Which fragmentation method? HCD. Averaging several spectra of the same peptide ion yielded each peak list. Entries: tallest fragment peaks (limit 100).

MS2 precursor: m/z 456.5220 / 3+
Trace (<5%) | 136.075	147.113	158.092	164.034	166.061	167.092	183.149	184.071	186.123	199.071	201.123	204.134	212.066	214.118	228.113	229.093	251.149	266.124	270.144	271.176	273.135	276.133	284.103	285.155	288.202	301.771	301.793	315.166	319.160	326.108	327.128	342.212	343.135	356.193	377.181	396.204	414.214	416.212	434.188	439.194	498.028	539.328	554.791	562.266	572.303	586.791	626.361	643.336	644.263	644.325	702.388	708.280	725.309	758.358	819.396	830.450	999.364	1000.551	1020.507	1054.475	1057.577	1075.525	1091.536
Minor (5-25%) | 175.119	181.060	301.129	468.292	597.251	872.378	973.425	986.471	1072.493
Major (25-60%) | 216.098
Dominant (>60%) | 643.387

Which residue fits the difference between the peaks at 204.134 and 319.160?
The difference is 115.026, which corresponds to aspartate (D), residue mass 115.027.

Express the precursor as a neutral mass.
Evaluating 3 × (m/z − 1.00728) gives 1366.544 Da.

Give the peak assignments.
147.113 y1; 204.134 y2; 319.160 y3; 434.188 y4; 597.251 y5; 725.309 y6; 872.378 y7; 216.098 b2; 315.166 b3; 186.123 y2-H2O; 708.280 y6-NH3; 1054.475 y9-H3PO4; 199.071 b2-NH3; 439.194 int FQY; 136.075 imm. Y

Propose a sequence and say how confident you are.
SQVT(ph)FQYDDGK
Posterior probability: 95%
Other candidates: none found